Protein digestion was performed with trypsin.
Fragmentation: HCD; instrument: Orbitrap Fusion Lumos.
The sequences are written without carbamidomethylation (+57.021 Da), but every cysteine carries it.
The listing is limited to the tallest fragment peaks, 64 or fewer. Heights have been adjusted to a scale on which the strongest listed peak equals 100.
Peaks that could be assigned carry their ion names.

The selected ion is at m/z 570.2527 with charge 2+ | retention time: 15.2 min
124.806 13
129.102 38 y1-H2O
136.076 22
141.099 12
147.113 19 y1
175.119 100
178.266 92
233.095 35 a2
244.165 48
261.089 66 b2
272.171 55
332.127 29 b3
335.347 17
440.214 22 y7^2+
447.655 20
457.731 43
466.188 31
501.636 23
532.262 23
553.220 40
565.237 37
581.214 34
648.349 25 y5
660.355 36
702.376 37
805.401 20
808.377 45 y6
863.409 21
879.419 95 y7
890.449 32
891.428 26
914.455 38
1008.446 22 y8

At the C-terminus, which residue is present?
Lysine (K).

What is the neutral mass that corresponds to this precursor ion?
Result 1138.491 Da; calc: (m/z − 1.00728) × 2.

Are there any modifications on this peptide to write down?
Modifications to report: none.

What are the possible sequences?
MEACMDRVK (0.99)

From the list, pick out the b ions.
b2 and b3.

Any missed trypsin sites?
Count: 1. Location: after R7.